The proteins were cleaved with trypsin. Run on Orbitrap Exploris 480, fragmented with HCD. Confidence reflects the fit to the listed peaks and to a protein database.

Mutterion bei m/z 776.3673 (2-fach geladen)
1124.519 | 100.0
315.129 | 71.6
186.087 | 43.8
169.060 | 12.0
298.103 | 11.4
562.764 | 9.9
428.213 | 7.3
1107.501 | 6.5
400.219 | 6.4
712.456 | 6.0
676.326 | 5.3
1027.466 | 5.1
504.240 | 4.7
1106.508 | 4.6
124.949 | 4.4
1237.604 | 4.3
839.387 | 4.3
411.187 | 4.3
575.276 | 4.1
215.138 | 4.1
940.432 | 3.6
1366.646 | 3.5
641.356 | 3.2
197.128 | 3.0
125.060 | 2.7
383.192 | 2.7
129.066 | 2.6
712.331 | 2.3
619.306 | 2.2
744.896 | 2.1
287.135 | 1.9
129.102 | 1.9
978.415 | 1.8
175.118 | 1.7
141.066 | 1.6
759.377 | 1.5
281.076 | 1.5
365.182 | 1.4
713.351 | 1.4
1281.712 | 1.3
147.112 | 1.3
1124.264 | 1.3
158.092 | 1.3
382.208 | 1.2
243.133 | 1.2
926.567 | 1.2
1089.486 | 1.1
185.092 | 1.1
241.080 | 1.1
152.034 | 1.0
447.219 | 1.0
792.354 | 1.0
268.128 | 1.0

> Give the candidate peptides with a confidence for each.
GQEIPSTYTAGNGEK, confident

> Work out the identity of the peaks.
- internal-AG, 129.066
- y1-H2O, 129.102
- y1, 147.112
- a2, 158.092
- b2-NH3, 169.060
- internal-PS, 185.092
- b2, 186.087
- internal-EI-CO, 215.138
- internal-EI, 243.133
- a3, 287.135
- b3-NH3, 298.103
- b3, 315.129
- a4, 400.219
- b4-NH3, 411.187
- b4, 428.213
- y4, 447.219
- y5, 504.240
- y11++, 562.764
- y6, 575.276
- y12++, 619.306
- y7, 676.326
- b7, 713.351
- y8, 839.387
- y9, 940.432
- y10, 1027.466
- y11-H2O, 1106.508
- y11-NH3, 1107.501
- y11, 1124.519
- y12, 1237.604
- y13, 1366.646

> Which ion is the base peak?
The ion at m/z 1124.519 is y11, corresponding to the last 11 residues (PSTYTAGNGEK), charge 1+.

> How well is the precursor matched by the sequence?
The calculated value is m/z 776.3679, and the resulting error is -0.8 ppm.

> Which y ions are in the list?
y1, y4, y5, y6, y7, y8, y9, y10, y11, y12 and y13.